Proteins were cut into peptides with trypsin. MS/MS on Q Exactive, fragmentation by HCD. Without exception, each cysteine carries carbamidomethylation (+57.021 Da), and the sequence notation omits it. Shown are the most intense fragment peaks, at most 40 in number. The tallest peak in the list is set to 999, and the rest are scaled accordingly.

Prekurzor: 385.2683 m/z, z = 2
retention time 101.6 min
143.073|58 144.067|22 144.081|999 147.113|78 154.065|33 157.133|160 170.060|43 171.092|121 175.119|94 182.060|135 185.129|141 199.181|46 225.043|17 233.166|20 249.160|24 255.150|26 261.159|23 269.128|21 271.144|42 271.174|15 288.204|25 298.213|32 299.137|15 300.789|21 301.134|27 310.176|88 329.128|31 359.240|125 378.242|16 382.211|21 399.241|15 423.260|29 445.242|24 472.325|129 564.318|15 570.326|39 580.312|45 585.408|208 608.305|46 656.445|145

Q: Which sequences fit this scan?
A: LAILALR [95%]

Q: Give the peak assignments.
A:
a2	157.133
y1	175.119
b2	185.129
y2-NH3	271.174
y2	288.204
b3	298.213
y3	359.240
y4	472.325
y5	585.408
y6	656.445

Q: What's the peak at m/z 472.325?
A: m/z 472.325 is labelled y4, which refers to the last 4 residues (LALR), charge 1+.